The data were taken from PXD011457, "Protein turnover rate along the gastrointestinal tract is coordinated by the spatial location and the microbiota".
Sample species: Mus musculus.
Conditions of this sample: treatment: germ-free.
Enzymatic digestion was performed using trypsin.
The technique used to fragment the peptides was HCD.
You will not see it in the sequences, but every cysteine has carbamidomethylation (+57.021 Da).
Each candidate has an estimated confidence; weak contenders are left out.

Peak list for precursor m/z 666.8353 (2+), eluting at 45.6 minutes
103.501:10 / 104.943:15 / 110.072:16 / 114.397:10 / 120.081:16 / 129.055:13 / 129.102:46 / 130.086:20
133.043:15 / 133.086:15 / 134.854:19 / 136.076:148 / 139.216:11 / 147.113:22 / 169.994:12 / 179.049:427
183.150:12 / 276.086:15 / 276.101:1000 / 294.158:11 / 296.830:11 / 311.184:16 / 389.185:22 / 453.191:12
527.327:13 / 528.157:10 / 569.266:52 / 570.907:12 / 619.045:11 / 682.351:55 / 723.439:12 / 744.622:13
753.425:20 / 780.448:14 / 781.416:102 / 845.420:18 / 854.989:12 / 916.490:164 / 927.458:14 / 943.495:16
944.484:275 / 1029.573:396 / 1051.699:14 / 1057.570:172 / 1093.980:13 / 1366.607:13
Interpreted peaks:
  179.049 y1 +C
  276.101 y2 +P
  389.185 y3 +L
  311.184 b3 +GPR
  569.266 b5 +EE
  682.351 b6 +I
  781.416 b7 +V
  944.484 b8 +Y
  1057.570 b9 +L
  294.158 b3-17
  927.458 b8-17
  753.425 a7
  916.490 a8
  1029.573 a9
  133.043 imm. C(cam)
  136.076 imm. Y
Candidate: GPREEIVYLPC
ID confidence: high, 99%
Runners-up: none
Molecular formula: C59H93N15O18S
Intensity explained: 87%
Bond coverage: 7 of 10
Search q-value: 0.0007
Observed mass: 1331.656 Da
Specificity: one end was not made by the enzyme